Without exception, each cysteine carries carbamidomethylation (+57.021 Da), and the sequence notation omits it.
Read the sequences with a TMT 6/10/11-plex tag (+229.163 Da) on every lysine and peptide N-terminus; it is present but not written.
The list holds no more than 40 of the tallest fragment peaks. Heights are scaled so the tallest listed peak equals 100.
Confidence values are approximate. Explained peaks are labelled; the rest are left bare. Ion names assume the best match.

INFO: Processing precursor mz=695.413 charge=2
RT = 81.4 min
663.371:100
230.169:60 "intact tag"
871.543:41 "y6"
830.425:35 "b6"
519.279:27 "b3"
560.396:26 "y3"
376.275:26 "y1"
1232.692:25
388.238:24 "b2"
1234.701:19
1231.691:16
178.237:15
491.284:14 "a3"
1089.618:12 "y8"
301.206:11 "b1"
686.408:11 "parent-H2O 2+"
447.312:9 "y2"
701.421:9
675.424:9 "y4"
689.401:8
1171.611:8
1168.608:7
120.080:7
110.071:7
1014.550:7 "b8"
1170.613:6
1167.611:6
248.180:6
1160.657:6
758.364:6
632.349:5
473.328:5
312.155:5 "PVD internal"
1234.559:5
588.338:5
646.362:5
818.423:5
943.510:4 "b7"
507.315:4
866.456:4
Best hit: ASMPVDIAK
Conf.: 0.99
Intensity explained: 53%; Bond coverage: 7 of 8; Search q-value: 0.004; Source protein: Solute carrier family 25 member 11 (SLC25A11, A0ABI7ZSS2); Protein positions: 236-244; Taxon: Felis catus; Observed mass: 1388.811 Da; Specificity: one end was not made by the enzyme; Order not shown by the fragments: P4-V5

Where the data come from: The sample originates from Felis catus. Experimental condition: material: kidney cortex. Digestion was done with trypsin. For these measurements the instrument was Orbitrap Fusion Lumos.